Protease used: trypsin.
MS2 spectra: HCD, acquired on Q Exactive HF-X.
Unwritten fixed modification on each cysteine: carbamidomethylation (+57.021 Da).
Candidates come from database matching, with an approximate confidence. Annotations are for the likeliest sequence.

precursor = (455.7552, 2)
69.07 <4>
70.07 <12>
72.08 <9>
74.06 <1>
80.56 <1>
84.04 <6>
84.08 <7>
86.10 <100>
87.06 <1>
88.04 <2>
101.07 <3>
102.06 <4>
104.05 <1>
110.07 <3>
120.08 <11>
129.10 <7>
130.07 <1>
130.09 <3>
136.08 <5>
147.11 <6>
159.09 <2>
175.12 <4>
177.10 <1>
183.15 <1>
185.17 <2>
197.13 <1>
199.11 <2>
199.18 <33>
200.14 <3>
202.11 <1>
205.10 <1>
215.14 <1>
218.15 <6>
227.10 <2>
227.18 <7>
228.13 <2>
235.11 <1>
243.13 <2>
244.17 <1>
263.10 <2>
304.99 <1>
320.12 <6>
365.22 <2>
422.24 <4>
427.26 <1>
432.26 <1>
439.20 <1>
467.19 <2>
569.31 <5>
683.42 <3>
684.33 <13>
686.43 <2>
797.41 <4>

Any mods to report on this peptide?
None to report.

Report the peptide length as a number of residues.
It contains 8 residues.

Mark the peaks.
147.11 -> y_1 +K; 218.15 -> y_2 +A; 365.22 -> y_3 +F; 422.24 -> y_4 +G; 569.31 -> y_5 +F; 684.33 -> y_6 +D; 797.41 -> y_7 +I; 227.18 -> b_2 +II; 129.10 -> y_1-H2O; 130.09 -> y_1-NH3; 200.14 -> y_2-H2O; 199.18 -> a_2; 177.10 -> int FG-CO; 205.10 -> int FG; 235.11 -> int DF-CO; 263.10 -> int DF; 320.12 -> int DFG; 467.19 -> int DFGF; 84.08 -> immonium K-NH3; 86.10 -> immonium L/I; 88.04 -> immonium D; 120.08 -> immonium F

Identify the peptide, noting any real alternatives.
IIDFGFAK - 99%

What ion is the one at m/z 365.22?
m/z 365.22 is y_3: the last 3 residues (FAK), charge 1+.

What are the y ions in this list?
y1, y2, y3, y4, y5, y6 and y7.